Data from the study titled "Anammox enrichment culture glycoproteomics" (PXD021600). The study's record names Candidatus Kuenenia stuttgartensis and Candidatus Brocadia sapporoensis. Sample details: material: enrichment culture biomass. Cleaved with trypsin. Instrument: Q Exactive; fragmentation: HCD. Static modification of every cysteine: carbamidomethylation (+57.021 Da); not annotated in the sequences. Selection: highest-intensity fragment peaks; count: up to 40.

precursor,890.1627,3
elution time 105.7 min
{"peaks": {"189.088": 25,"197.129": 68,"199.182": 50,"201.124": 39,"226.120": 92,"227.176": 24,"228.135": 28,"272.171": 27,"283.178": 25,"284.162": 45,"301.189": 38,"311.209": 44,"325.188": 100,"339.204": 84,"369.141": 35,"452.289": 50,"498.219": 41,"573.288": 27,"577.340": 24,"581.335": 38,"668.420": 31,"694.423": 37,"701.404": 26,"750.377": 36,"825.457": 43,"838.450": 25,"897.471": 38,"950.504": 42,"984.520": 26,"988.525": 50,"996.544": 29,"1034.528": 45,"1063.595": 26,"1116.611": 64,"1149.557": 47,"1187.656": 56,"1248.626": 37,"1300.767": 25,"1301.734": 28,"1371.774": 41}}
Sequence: STPVQVSGLTDVIAIAGEYVHTVALK [weak, 60%]
Identified fragments: {"668.420": "y6", "1116.611": "y10", "1187.656": "y11", "1371.774": "y13", "189.088": "b2"}